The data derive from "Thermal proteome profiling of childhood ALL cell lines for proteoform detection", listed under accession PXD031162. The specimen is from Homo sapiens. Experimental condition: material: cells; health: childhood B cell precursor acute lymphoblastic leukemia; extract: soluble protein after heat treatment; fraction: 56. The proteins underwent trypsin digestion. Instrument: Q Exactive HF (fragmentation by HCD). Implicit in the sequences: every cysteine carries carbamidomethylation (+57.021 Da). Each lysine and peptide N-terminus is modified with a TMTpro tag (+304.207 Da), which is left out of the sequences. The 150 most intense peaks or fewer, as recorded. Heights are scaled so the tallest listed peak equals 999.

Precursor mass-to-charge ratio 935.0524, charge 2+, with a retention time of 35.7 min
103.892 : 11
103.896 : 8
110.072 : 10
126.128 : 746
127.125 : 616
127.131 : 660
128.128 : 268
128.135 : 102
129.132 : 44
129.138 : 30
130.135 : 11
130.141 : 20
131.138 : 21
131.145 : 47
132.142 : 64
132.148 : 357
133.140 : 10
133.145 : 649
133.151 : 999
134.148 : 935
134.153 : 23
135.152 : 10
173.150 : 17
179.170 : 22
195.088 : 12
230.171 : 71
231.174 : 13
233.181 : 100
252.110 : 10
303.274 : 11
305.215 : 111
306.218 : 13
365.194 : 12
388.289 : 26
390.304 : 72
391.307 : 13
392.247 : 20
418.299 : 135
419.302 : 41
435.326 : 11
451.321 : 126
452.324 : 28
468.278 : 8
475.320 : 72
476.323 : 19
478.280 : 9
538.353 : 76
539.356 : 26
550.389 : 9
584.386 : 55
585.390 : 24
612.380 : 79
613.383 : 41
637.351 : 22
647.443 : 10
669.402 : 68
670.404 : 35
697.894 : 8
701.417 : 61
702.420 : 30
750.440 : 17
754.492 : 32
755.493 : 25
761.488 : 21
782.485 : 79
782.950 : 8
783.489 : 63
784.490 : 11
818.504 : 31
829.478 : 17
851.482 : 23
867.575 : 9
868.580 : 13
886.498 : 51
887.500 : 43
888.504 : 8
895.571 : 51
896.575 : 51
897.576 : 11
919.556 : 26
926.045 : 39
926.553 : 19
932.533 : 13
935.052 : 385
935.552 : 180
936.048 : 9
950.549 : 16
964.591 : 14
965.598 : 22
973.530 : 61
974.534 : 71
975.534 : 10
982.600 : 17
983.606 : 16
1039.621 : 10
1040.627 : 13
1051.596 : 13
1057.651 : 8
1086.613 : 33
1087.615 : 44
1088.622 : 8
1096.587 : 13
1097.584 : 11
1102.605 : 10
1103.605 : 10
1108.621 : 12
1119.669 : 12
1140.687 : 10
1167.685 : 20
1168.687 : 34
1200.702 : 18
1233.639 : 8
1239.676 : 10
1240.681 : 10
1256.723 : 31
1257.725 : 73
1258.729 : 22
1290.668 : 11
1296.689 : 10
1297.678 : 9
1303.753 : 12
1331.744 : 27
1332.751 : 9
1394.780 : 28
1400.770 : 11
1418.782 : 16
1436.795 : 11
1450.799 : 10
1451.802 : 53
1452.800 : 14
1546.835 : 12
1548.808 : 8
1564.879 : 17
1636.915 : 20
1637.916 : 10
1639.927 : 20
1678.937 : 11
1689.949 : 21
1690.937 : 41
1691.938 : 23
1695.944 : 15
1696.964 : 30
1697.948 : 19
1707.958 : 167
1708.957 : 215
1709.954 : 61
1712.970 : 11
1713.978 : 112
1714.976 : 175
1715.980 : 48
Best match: LGHGLLSGQYSK at M+1
Certainty: 90%
Modified residues: only the fixed ones; Formula: C72[13C]14H140N18[15N]4O23; Monoisotopic mass: 1867.0813 Da; Backbone bonds with an ion: 11 of 11; Measured neutral mass: 1868.090 Da (M+1 peak); Order taken from the database: none
Assignments:
* 110.072 = immonium H
* 126.128 = reporter ion
* 127.125 = reporter ion
* 127.131 = reporter ion
* 128.128 = reporter ion
* 128.135 = reporter ion
* 129.132 = reporter ion
* 129.138 = reporter ion
* 130.135 = reporter ion
* 130.141 = reporter ion
* 131.138 = reporter ion
* 131.145 = reporter ion
* 132.142 = reporter ion
* 132.148 = reporter ion
* 133.140 = reporter ion
* 133.145 = reporter ion
* 133.151 = reporter ion
* 134.148 = reporter ion
* 134.153 = reporter ion
* 135.152 = reporter ion
* 252.110 = internal GHG
* 305.215 = whole tag
* 306.218 = whole tag isotope
* 365.194 = internal GHGL
* 390.304 = a(1)
* 391.307 = a(1) isotope
* 418.299 = b(1)
* 419.302 = b(1) isotope
* 451.321 = y(1)
* 452.324 = y(1) isotope
* 475.320 = b(2)
* 476.323 = b(2) isotope
* 538.353 = y(2)
* 539.356 = y(2) isotope
* 584.386 = a(3)
* 585.390 = a(3) isotope
* 612.380 = b(3)
* 613.383 = b(3) isotope
* 669.402 = b(4)
* 670.404 = b(4) isotope
* 701.417 = y(3)
* 702.420 = y(3) isotope
* 754.492 = a(5)
* 755.493 = a(5) isotope
* 782.485 = b(5)
* 783.489 = b(5) isotope
* 784.490 = b(5) 2nd isotope
* 829.478 = y(4)
* 867.575 = a(6)
* 868.580 = a(6) isotope
* 886.498 = y(5)
* 887.500 = y(5) isotope
* 888.504 = y(5) 2nd isotope
* 895.571 = b(6)
* 896.575 = b(6) isotope
* 897.576 = b(6) 2nd isotope
* 964.591 = b(7)-H2O
* 965.598 = b(7)-H2O isotope
* 973.530 = y(6)
* 974.534 = y(6) isotope
* 975.534 = y(6) 2nd isotope
* 982.600 = b(7)
* 983.606 = b(7) isotope
* 1039.621 = b(8)
* 1040.627 = b(8) isotope
* 1086.613 = y(7)
* 1087.615 = y(7) isotope
* 1088.622 = y(7) 2nd isotope
* 1167.685 = b(9)
* 1168.687 = b(9) isotope
* 1256.723 = y(9)
* 1257.725 = y(9) isotope
* 1258.729 = y(9) 2nd isotope
* 1450.799 = y(11)
* 1451.802 = y(11) isotope
* 1452.800 = y(11) 2nd isotope